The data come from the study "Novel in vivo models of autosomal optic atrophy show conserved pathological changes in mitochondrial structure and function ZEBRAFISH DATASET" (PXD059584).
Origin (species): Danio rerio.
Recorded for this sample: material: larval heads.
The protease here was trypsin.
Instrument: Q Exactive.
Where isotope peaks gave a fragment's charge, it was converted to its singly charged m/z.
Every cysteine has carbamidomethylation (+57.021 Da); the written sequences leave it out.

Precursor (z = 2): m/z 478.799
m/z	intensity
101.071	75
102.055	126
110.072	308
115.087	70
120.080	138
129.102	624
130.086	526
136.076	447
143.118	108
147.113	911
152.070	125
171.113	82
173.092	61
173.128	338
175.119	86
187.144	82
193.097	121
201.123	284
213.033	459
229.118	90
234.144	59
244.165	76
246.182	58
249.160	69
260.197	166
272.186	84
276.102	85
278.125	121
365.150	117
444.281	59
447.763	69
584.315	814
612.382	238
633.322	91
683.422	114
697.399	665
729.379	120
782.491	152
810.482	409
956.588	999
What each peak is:
147.113,y1 +K
260.197,y2 +L
171.113,b2 +VA
584.315,b6
697.399,b7 +I
810.482,b8 +L
129.102,y1-H2O
130.086,y1-NH3
143.118,a2
782.491,a8
956.588,precursor
Proposed peptide: VAARADILK
Probability: 0.99
Mods: none
Order taken from the database: V1-A2, A3-D6